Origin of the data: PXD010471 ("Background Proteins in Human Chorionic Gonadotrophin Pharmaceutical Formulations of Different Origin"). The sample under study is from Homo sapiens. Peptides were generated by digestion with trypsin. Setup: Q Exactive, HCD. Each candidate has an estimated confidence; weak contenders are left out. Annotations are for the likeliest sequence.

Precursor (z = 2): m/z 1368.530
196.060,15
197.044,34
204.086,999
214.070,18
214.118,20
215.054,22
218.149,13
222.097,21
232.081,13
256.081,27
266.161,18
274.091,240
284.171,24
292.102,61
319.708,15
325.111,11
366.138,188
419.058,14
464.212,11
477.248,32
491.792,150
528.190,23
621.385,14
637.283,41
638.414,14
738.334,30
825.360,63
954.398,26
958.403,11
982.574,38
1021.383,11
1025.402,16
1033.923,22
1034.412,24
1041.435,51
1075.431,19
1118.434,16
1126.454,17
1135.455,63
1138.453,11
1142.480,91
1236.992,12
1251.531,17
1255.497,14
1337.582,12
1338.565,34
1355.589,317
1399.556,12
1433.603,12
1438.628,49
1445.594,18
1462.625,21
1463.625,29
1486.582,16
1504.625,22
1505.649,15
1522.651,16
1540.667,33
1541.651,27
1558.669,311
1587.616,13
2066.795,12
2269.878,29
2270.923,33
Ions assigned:
- 218.149: y2 +AK
- 477.248: y4 +C(+57.02)V
- 637.283: y5 +C(+57.02)
- 738.334: y6 +T
- 825.360: y7 +S
- 954.398: y8 +E
- 1041.435: y9 +S
- 1142.480: y10 +T
- 214.118: b2 +NV
- 1138.453: b10
- 1021.383: b9-H2O
- 204.086: ox HexNAc
- 366.138: ox HexHexNAc
- 528.190: ox Hex2HexNAc
- 1355.589: Y0
- 1558.669: Y1
Candidates, best first:
1. NVTSESTC(+57.02)C(+57.02)VAK with an N-glycan of about 1378 Da, composition not settled, taking the precursor as the M+2 isotope peak: fairly high, 90%
Observed mass: 2735.045 Da